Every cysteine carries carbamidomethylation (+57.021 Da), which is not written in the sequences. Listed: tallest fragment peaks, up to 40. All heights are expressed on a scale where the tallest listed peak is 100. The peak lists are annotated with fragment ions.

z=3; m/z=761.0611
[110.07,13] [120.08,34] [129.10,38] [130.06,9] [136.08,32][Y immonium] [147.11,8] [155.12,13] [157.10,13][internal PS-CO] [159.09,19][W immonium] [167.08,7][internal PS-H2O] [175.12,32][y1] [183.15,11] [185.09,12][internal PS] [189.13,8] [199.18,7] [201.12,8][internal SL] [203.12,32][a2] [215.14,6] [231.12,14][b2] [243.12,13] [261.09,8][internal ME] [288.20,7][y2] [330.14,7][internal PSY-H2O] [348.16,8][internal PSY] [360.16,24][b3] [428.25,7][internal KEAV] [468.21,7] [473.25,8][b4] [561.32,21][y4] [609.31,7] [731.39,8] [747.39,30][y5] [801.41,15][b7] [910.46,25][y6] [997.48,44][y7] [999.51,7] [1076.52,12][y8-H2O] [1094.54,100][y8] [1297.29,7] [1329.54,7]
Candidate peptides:
- VMEIKEAVSSLPSYWSWLR - 0.99
Modifications: none
Intensity explained: 71%
Cleavages seen: 11 of 18
Precursor neutral mass: 2280.161 Da
Residues the ladder does not order: V1-M2, K5-A7, V8-L11, S16-W17

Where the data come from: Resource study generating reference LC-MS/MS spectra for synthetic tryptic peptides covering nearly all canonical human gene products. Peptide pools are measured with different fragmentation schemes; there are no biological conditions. Conditions of this sample: run type: standard. Precursor fragmentation: HCD. No biological sample was used; the peptides were synthesised.